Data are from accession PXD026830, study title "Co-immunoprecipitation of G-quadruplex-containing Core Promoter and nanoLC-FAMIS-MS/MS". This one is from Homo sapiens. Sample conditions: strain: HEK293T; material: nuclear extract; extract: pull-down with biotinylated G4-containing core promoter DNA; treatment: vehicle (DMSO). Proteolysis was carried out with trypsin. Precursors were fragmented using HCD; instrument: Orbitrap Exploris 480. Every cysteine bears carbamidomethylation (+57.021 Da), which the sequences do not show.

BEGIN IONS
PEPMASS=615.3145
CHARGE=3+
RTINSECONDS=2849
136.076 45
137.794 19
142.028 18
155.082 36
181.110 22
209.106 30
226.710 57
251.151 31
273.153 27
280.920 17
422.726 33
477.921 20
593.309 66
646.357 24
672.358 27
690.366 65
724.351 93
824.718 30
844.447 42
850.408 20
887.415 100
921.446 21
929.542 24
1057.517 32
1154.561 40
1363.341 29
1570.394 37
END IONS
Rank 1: RPHTPTPGIYMGRPTY
Est. probability: 0.90
Monoisotopic mass: 1842.9199 Da
Matched intensity: 58%
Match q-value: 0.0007
Source protein: Transformer-2 protein homolog beta (TRA2B, P62995)
Residues: 198-213
Species: Homo sapiens
Precursor neutral mass: 1842.922 Da
Assignments: 593.309: y5; 724.351: y6 +M; 887.415: y7 +Y; 1057.517: y9 +GI; 1154.561: y10 +P; 690.366: b6; 844.447: b8 +PG; 422.726: b8 2+; 672.358: b6-H2O; 155.082: int PG; 136.076: Imm-Y